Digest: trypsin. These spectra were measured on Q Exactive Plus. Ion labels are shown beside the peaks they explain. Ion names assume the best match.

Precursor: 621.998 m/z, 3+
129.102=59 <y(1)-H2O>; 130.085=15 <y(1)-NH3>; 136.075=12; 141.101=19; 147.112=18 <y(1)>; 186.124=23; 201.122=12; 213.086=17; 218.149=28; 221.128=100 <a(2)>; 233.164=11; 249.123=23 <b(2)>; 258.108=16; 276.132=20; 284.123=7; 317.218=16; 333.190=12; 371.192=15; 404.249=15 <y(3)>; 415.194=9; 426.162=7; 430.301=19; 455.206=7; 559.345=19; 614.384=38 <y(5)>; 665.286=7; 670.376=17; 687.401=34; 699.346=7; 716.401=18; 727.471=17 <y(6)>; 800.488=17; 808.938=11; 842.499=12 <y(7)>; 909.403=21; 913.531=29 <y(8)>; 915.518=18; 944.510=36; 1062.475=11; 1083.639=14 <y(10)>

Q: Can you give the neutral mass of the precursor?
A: 1862.972 Da, from (m/z − 1.00728) × 3.

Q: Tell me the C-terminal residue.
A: That is lysine (K).

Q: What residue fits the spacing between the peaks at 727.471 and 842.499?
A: A residue mass of 115.027, that of aspartate (D), matches the observed gap of 115.028.

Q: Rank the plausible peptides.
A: TFFQEQGIADLPIKEK
Confidence: confident